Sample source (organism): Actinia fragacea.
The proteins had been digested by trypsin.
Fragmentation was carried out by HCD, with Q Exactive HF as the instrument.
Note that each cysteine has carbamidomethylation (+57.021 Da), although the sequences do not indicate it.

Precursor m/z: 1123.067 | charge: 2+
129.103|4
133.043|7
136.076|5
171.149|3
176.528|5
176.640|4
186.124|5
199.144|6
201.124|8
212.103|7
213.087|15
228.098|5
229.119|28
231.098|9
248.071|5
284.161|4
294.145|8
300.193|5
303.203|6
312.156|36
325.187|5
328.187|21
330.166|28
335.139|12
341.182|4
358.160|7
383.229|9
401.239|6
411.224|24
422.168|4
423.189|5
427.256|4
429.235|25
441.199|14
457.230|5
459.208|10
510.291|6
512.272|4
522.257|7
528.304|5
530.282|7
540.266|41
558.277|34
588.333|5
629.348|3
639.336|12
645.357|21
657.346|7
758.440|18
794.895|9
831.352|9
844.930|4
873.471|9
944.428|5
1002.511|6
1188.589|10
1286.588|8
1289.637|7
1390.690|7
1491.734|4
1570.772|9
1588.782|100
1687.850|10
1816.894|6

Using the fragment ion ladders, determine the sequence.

The 2+ precursor at m/z 1123.067 corresponds to a neutral mass of 2244.119 Da.

The y series is read from the C-terminus and starts from water plus a proton (19.018):
y(n) 303.203: +284.185 = possibly K + R
y(n) 588.333: +285.130 = possibly E + R, or V + W
y(n) 645.357: +57.024 = G
y(n) 758.440: +113.083 = L/I
y(n) 873.471: +115.031 = D
y(n) 1002.511: +129.040 = E
y(n) 1188.589: +186.078 = W
y(n) 1289.637: +101.048 = T
y(n) 1390.690: +101.053 = T
y(n) 1491.734: +101.044 = T
y(n) 1588.782: +97.048 = P
y(n) 1687.850: +99.068 = V
y(n) 1816.894: +129.044 = E
Remainder from the last y ion to MH+: 428.23 = an open gap

b series, read from the N-terminus, starting from a proton (1.007):
b2 231.098: +230.091 = possibly E + T, or M + V
b3 330.166: +99.068 = V
b4 429.235: +99.069 = V
b5 558.277: +129.042 = E
b6 657.346: +99.069 = V

Combined: [230.091 Da]VVEVPTTTWEDLG[285.130 Da][284.185 Da]. These steps give only the mass of each gap. Any L could be I.

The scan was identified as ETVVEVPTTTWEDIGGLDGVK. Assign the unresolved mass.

230.091: ET, 230.090 by calculation
285.130: GLD, 285.132 by calculation
284.185: GVK, 284.185 by calculation
Peptide mass: 2244.116 Da (calculated).

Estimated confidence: almost certain, 99%
Marked peaks:
m/z 303.20: y3
m/z 588.33: y6
m/z 645.36: y7
m/z 758.44: y8
m/z 873.47: y9
m/z 1002.51: y10
m/z 1188.59: y11
m/z 1289.64: y12
m/z 1390.69: y13
m/z 1491.73: y14
m/z 1588.78: y15
m/z 794.90: y15(2+)
m/z 1687.85: y16
m/z 1816.89: y17
m/z 231.10: b2
m/z 330.17: b3
m/z 429.24: b4
m/z 558.28: b5
m/z 657.35: b6
m/z 129.10: y1-H2O
m/z 1570.77: y15-H2O
m/z 213.09: b2-H2O
m/z 312.16: b3-H2O
m/z 411.22: b4-H2O
m/z 540.27: b5-H2O
m/z 639.34: b6-H2O
m/z 401.24: a4
m/z 530.28: a5
m/z 629.35: a6
m/z 171.15: int. VV-CO
m/z 199.14: int. VV
m/z 201.12: int. TV
m/z 229.12: int. VE
m/z 300.19: int. TVV
m/z 328.19: int. VVE
m/z 358.16: int. EDI
m/z 427.26: int. VVEV